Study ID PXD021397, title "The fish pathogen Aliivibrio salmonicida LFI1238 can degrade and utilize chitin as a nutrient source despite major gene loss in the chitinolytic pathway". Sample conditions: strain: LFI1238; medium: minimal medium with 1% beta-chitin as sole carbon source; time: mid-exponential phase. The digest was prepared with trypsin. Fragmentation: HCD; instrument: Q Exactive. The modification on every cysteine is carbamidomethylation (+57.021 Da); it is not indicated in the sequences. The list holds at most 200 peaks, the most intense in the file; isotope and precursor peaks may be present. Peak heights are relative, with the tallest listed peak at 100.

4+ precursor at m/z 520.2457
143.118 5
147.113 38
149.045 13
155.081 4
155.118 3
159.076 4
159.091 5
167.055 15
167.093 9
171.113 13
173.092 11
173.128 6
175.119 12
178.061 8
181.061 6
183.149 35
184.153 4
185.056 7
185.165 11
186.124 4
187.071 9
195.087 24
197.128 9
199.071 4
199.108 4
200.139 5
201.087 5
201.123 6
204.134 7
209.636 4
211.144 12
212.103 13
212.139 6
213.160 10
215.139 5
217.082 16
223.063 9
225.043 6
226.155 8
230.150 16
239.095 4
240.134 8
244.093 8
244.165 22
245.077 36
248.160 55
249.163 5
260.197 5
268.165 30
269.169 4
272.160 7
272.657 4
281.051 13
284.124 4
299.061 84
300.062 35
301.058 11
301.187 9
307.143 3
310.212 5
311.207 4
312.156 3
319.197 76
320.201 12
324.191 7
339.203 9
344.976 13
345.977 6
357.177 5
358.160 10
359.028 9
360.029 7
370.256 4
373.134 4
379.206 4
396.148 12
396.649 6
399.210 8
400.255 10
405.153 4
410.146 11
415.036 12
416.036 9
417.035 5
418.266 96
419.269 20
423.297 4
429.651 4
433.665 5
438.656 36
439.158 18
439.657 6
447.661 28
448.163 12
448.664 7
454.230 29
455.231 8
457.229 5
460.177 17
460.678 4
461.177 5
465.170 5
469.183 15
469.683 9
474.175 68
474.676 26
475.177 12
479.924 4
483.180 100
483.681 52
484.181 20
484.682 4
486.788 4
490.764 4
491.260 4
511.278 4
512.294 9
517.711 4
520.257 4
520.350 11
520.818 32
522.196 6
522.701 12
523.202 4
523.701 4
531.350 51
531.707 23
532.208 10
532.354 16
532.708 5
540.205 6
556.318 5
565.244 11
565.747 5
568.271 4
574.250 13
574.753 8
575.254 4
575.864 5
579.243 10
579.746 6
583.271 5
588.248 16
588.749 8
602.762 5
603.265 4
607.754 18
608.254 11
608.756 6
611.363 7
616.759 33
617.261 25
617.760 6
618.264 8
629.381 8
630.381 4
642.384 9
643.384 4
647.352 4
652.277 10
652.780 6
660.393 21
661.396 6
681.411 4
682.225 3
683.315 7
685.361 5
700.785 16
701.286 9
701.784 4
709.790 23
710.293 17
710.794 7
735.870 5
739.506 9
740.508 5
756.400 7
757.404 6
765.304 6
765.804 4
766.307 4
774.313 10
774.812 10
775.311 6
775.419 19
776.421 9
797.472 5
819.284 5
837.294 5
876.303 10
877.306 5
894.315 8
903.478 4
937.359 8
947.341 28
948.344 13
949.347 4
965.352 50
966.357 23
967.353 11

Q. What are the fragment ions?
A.
  143.118 int. LG-CO
  147.113 y(1)
  155.081 int. AT-H2O
  159.076 a(2)
  167.093 int. HG-CO
  171.113 int. LG
  173.092 int. AT
  183.149 int. PL-CO
  184.153 int. PL-CO+i
  185.165 int. IV-CO
  187.071 b(2)
  195.087 int. HG
  201.123 y(4)-NH3^2
  209.636 y(4)^2
  211.144 int. PL
  213.160 int. IV
  217.082 int. DE-CO
  230.150 y(2)-H2O
  244.093 int. GAD
  245.077 int. DE
  248.160 y(2)
  249.163 y(2)+i
  268.165 int. PLG
  269.169 int. PLG+i
  272.160 int. VAT
  301.187 y(3)-H2O
  319.197 y(3)
  320.201 y(3)+i
  339.203 int. GAPL
  357.177 int. LGAD
  358.160 int. DEI
  373.134 int. GADE
  379.206 y(7)-H2O^2
  400.255 y(4)-H2O
  410.146 b(7)-H2O^2
  418.266 y(4)
  419.269 y(4)+i
  438.656 b(8)-H2O^2
  439.158 b(8)-H2O^2+i
  439.657 b(8)-H2O^2+2i
  447.661 b(8)^2
  448.163 b(8)^2+i
  448.664 b(8)^2+2i
  454.230 int. PLGAD
  455.231 int. PLGAD+i
  457.229 int. DEIV
  474.175 b(9)-H2O^2
  474.676 b(9)-H2O^2+i
  475.177 b(9)-H2O^2+2i
  483.180 b(9)^2
  483.681 b(9)^2+i
  484.181 b(9)^2+2i
  484.682 b(9)^2+3i
  522.196 b(5)-H2O
  522.701 b(10)-H2O^2
  523.202 b(10)-H2O^2+i
  523.701 b(10)-H2O^2+2i
  531.350 y(5)
  531.707 b(10)^2
  532.208 b(10)^2+i
  532.354 y(5)+i
  532.708 b(10)^2+2i
  540.205 b(5)
  579.243 b(11)-H2O^2
  579.746 b(11)-H2O^2+i
  583.271 int. PLGADE
  588.248 b(11)^2
  588.749 b(11)^2+i
  607.754 b(12)-H2O^2
  608.254 b(12)-H2O^2+i
  608.756 b(12)-H2O^2+2i
  616.759 b(12)^2
  617.261 b(12)^2+i
  617.760 b(12)^2+2i
  618.264 b(12)^2+3i
  642.384 y(6)-H2O
  643.384 y(6)-H2O+i
  652.277 b(13)^2
  652.780 b(13)^2+i
  660.393 y(6)
  661.396 y(6)+i
  682.225 b(6)-H2O
  700.785 b(14)-H2O^2
  701.286 b(14)-H2O^2+i
  701.784 b(14)-H2O^2+2i
  709.790 b(14)^2
  710.293 b(14)^2+i
  710.794 b(14)^2+2i
  765.304 b(15)-H2O^2
  765.804 b(15)-H2O^2+i
  766.307 b(15)-H2O^2+2i
  774.313 b(15)^2
  774.812 b(15)^2+i
  775.311 b(15)^2+2i
  775.419 y(7)
  776.421 y(7)+i
  819.284 b(7)-H2O
  837.294 b(7)
  876.303 b(8)-H2O
  877.306 b(8)-H2O+i
  894.315 b(8)
  903.478 y(9)
  937.359 a(9)
  947.341 b(9)-H2O
  948.344 b(9)-H2O+i
  949.347 b(9)-H2O+2i
  965.352 b(9)
  966.357 b(9)+i
  967.353 b(9)+2i

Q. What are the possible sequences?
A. EGTHDCHGAPLGADEIVATK (0.99)

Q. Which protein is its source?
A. Transketolase (tktA, B6EMW0), residues 255 to 274.

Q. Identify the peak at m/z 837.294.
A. The peak at m/z 837.294 belongs to b(7), i.e. the first 7 residues (EGTHDCH), charge 1+.

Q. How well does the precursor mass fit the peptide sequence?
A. The m/z calculates to 520.2456, so the error is +0.1 ppm.

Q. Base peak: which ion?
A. Ion b(9)^2 is the peak at m/z 483.180: the first 9 residues (EGTHDCHGA), charge 2+.